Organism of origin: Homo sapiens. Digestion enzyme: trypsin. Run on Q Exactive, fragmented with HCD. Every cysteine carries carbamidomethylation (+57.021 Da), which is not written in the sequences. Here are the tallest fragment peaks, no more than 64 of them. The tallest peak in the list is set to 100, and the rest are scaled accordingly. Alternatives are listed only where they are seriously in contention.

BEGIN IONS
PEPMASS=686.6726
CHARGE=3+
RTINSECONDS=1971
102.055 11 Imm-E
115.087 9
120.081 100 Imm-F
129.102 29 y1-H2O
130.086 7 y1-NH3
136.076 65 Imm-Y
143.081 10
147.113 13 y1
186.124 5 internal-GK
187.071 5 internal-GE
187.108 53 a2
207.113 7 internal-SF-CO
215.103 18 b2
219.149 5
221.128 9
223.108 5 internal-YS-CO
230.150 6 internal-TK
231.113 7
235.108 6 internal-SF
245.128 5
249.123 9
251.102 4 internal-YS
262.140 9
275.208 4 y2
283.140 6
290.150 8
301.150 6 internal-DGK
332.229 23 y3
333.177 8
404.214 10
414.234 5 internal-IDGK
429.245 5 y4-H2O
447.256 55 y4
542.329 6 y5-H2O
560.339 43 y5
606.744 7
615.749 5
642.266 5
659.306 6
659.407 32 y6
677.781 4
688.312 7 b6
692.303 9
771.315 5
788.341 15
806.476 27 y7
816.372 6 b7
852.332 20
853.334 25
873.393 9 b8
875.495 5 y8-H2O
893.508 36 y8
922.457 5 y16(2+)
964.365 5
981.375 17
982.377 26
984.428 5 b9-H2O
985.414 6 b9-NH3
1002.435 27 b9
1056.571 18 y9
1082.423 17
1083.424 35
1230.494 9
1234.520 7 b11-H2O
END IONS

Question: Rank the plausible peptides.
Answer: DVTKEDQGEYSFVIDGKK (firm, 99%)

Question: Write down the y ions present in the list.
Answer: y1, y2, y3, y4, y5, y6, y7, y8, y9 and y16.

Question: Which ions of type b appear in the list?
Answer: b2, b6, b7, b8 and b9.